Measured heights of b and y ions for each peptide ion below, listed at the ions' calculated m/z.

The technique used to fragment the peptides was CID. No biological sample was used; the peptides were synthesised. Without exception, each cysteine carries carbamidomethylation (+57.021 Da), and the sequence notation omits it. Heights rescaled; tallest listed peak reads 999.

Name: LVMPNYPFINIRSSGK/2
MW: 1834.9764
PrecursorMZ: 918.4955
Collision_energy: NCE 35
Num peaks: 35
291.166 2 y3+
344.200 4 b3+
378.198 7 y4+
441.253 1 b4+
511.293 4 y9++
534.299 30 y5+
555.296 3 b5+
559.819 13 y10++
641.351 51 y11++
647.383 19 y6+
698.373 24 y12++
718.359 56 b6+
746.899 999 y13++
761.426 81 y7+
773.416 9 b13++
812.419 466 y14++
815.412 7 b7+
816.932 6 b14++
845.443 15 b15++
861.953 32 y15++
874.510 33 y8+
962.480 7 b8+
1021.579 21 y9+
1075.564 26 b9+
1118.632 450 y10+
1189.607 5 b10+
1281.695 53 y11+
1302.692 10 b11+
1395.738 18 y12+
1458.793 11 b12+
1492.791 142 y13+
1545.825 6 b13+
1623.831 14 y14+
1632.857 8 b14+
1689.878 4 b15+

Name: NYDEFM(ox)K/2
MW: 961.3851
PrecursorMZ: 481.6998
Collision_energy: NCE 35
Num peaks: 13
147.113 18 y1+
278.114 280 b2+
294.148 19 y2+
343.147 1 y5++
393.140 19 b3+
424.678 154 y6++
441.217 88 y3+
522.183 25 b4+
570.259 78 y4+
669.251 8 b5+
685.286 999 y5+
816.287 27 b6+
848.349 32 y6+

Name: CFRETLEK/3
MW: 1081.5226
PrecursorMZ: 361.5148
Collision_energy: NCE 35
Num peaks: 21
138.581 2 y2++
147.113 358 y1+
195.123 77 y3++
232.607 100 b3++
276.155 248 y2+
297.129 190 b4++
308.106 128 b2+
310.169 14 y5++
347.652 275 b5++
388.219 999 y6++
389.239 836 y3+
404.195 139 b6++
461.753 861 y7++
464.207 60 b3+
468.716 678 b7++
490.287 237 y4+
593.250 71 b4+
619.330 39 y5+
694.298 122 b5+
807.382 144 b6+
936.424 1 b7+

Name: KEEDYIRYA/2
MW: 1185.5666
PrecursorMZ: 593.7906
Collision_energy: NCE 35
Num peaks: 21
253.118 42 y2+
258.145 61 b2+
333.142 2 b5++
343.187 3 y5++
387.187 59 b3+
400.701 1 y6++
409.219 229 y3+
465.222 1 y7++
467.735 235 b7++
502.214 408 b4+
522.303 234 y4+
529.743 1 y8++
549.267 177 b8++
665.278 46 b5+
685.367 854 y5+
778.362 88 b6+
800.394 395 y6+
929.436 818 y7+
934.463 38 b7+
1058.479 999 y8+
1097.526 1 b8+

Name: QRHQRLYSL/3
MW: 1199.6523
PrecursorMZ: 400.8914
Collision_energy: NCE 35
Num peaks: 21
110.071 1 imm(H)
132.102 115 y1+
143.087 1 b2++
211.617 22 b3++
219.134 140 y2+
275.646 8 b4++
285.167 24 b2+
326.195 8 y5++
353.696 47 b5++
382.197 30 y3+
410.238 41 b6++
422.226 29 b3+
458.754 80 y7++
491.770 462 b7++
495.281 9 y4+
535.286 999 b8++
550.284 5 b4+
651.382 18 y5+
706.386 1 b5+
779.441 18 y6+
916.500 3 y7+

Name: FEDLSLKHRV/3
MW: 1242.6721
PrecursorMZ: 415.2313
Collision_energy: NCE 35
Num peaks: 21
118.086 1 y1+
137.597 1 y2++
206.127 17 y3++
270.174 5 y4++
274.187 10 y2+
277.118 145 b2+
326.716 9 y5++
370.232 54 y6++
392.145 42 b3+
411.246 9 y3+
417.224 1 b7++
426.774 175 y7++
484.288 999 y8++
505.229 4 b4+
548.809 462 y9++
592.261 4 b5+
652.425 5 y5+
705.345 5 b6+
739.457 5 y6+
833.440 1 b7+
852.541 1 y7+

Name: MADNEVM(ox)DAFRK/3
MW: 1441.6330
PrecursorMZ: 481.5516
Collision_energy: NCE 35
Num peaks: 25
147.113 3 y1+
203.085 46 b2+
225.645 1 y3++
261.163 10 y4++
303.214 4 y2+
318.112 11 b3+
318.677 4 y5++
392.195 20 y6++
432.155 6 b4+
441.729 38 y7++
450.282 24 y3+
506.250 17 y8++
521.319 6 y4+
561.197 11 b5+
563.271 81 y9++
620.785 736 y10++
636.346 13 y5+
648.771 9 b11++
656.304 999 y11++
660.266 5 b6+
783.382 7 y6+
807.301 1 b7+
882.450 1 y7+
922.328 4 b8+
993.365 1 b9+